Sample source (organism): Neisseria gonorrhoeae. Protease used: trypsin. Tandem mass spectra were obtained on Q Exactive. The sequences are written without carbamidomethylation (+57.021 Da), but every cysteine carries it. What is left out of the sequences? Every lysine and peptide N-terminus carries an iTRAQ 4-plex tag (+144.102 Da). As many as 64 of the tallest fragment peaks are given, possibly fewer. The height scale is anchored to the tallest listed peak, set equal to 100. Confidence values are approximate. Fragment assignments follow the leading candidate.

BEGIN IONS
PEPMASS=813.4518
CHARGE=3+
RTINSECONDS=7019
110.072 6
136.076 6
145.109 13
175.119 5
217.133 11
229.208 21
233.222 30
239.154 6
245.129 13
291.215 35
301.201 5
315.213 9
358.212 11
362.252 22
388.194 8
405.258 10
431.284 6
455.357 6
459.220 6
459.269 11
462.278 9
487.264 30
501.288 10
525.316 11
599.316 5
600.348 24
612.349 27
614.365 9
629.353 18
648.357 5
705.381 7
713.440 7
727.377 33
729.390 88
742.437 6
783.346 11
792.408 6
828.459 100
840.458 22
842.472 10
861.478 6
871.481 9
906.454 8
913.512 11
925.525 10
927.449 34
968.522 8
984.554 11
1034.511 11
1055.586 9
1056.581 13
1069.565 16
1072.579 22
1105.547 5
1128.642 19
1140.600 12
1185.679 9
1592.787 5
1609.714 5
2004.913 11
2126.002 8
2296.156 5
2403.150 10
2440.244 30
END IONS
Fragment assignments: y1 +K (291.22), y2 +A (362.25), y3 +Y (525.32), y4 +S (612.35), y5 +D (727.38), y6 +I (840.46), y7 +Q (968.52), y8 +T (1069.57), y9 +A (1140.60), b2 +EN (388.19), b3 +V (487.26), b4 +L (600.35), b5 +E (729.39), b6 +V (828.46), b8 +PF (1072.58), a3 (459.27), int PF-28 (217.13), int PF (245.13), int PFL (358.21), imm Y (136.08), whole tag (145.11)
Top candidate: ENVLEVPFLLATQIDSYAK
Reliability: 99%
Modifications: only the fixed ones | Elemental formula: C107[13C]6H180N24[15N]2O33 | Monoisotopic mass: 2437.3348 Da | Matched intensity: 54% | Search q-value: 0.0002 | Source protein: DNA-directed RNA polymerase subunit beta (rpoB, Q5F5R5) | Protein positions: 19-37 | Organism: Neisseria gonorrhoeae | Neutral mass: 2437.334 Da | Stretches of unproven order: E1-N2, P7-F8